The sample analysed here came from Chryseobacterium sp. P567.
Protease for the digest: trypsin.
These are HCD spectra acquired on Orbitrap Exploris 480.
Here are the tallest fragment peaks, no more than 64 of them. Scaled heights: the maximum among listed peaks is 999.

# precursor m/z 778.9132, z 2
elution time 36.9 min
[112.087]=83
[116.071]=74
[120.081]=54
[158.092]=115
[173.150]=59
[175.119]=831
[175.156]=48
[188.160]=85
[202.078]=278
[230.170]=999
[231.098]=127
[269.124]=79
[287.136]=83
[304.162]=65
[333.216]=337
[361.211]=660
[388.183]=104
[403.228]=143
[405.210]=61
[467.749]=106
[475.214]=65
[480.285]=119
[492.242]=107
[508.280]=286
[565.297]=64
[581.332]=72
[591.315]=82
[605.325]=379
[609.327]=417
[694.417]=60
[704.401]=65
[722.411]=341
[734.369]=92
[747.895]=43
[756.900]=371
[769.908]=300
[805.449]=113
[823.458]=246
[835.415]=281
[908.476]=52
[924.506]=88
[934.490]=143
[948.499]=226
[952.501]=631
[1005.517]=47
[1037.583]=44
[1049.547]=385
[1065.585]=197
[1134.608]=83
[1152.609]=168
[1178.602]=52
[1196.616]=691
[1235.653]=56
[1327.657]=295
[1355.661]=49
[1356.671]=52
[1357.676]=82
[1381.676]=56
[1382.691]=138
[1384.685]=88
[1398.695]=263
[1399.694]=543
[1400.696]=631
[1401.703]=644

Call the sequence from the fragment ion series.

Taking the precursor at m/z 778.9132 with its charge of 2+, we get a neutral mass of 1555.812 Da.

y-ion ladder, read starting at the C-terminus, from H2O plus a proton (19.018):
y1 175.119: +156.101 = R
y2 304.162: +129.043 = E
y3 405.210: +101.048 = T
y4 492.242: +87.032 = S
y5 605.325: +113.083 = L/I
y6 734.369: +129.044 = E
y7 835.415: +101.046 = T
y8 948.499: +113.084 = L/I
y9 1049.547: +101.048 = T
y10 1196.616: +147.069 = F
Whole peptide (MH+) minus the last y ion: 360.20 = M with the terminal +229.16

Series: b; read from: N-terminus; start: a proton (1.007):
b1 361.211: +360.204 = M with the terminal +229.16
b2 508.280: +147.069 = F
b3 609.327: +101.047 = T
b4 722.411: +113.084 = L/I
b5 823.458: +101.047 = T
b6 952.501: +129.043 = E
b7 1065.585: +113.084 = L/I
b8 1152.609: +87.024 = S
Step from the final b ion to the whole peptide (MH+ - H2O): 386.20 = a gap, left open

The peptide matched here is (+229.16)-MFTITELSTER; its mass is calculated as 1555.812 Da. The masses do not tell L from I, so that choice is not read from the ladders.

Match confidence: high
Assigned peaks:
| m/z | ion |
|---|---|
| 112.087 | R-NH3 immonium |
| 120.081 | F immonium |
| 158.092 | y1-NH3 |
| 175.119 | y1 |
| 230.170 | whole tag |
| 231.098 | TE internal |
| 287.136 | y2-NH3 |
| 304.162 | y2 |
| 333.216 | a1 |
| 361.211 | b1 |
| 388.183 | y3-NH3 |
| 405.210 | y3 |
| 475.214 | y4-NH3 |
| 480.285 | a2 |
| 492.242 | y4 |
| 508.280 | b2 |
| 581.332 | a3 |
| 591.315 | b3-H2O |
| 605.325 | y5 |
| 609.327 | b3 |
| 694.417 | a4 |
| 704.401 | b4-H2O |
| 722.411 | b4 |
| 734.369 | y6 |
| 769.908 | prec-H2O^2 |
| 805.449 | b5-H2O |
| 823.458 | b5 |
| 835.415 | y7 |
| 924.506 | a6 |
| 934.490 | b6-H2O |
| 948.499 | y8 |
| 952.501 | b6 |
| 1049.547 | y9 |
| 1065.585 | b7 |
| 1134.608 | b8-H2O |
| 1152.609 | b8 |
| 1178.602 | y10-H2O |
| 1196.616 | y10 |
| 1235.653 | b9-H2O |